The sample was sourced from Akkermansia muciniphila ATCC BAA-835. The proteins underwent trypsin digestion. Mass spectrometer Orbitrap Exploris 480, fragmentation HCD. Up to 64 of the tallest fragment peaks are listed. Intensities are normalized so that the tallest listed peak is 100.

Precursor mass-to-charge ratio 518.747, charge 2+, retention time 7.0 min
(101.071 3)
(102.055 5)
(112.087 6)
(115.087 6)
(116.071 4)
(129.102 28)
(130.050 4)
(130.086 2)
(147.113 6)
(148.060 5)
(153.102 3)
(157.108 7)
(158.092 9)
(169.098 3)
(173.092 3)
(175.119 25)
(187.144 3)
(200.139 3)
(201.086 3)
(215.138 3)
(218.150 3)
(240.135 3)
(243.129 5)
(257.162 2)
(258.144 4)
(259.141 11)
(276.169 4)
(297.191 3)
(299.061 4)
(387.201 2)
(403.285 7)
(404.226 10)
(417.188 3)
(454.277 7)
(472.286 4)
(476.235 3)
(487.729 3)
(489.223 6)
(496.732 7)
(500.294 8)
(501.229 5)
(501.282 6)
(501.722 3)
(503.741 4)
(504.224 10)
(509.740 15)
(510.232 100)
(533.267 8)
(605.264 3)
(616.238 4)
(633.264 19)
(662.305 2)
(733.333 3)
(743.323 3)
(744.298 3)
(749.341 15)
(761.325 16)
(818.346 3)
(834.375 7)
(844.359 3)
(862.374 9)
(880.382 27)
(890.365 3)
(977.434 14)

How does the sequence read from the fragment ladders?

The precursor m/z of 518.747 at charge 2+ translates to a neutral mass of 1035.479 Da.

Series: y; read from: C-terminus; start: water plus a proton (19.018):
y1 175.119: +156.101 = R
y2 276.169: +101.050 = T
y3 404.226: +128.057 = Q
y4 533.267: +129.041 = E
y5 662.305: +129.038 = E
y6 749.341: +87.036 = S
y7 880.382: +131.041 = M
Difference between MH+ and the last y ion: 156.10 = R

Start at 1.007 (a proton) and follow the b series from the N-terminus:
b? 504.224: +503.217 = an unassigned stretch
b? 633.264: +129.040 = E
b? 761.325: +128.061 = Q
b? 862.374: +101.049 = T
Remaining mass between the last b ion and MH+ - H2O: 156.10 = R

Peptide: RMSEEQTR | calculated mass: 1035.477 Da.

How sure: 0.99
Peaks accounted for:
  101.071 imm. Q
  102.055 imm. E
  112.087 imm. R-NH3
  157.108 y1-H2O
  158.092 y1-NH3
  175.119 y1
  259.141 y2-NH3
  276.169 y2
  387.201 y3-NH3
  404.226 y3
  504.224 b4
  509.740 prec-H2O++
  510.232 prec-NH3++
  533.267 y4
  616.238 b5-NH3
  633.264 b5
  662.305 y5
  733.333 a6
  744.298 b6-NH3
  749.341 y6
  761.325 b6
  834.375 a7
  844.359 b7-H2O
  862.374 b7
  880.382 y7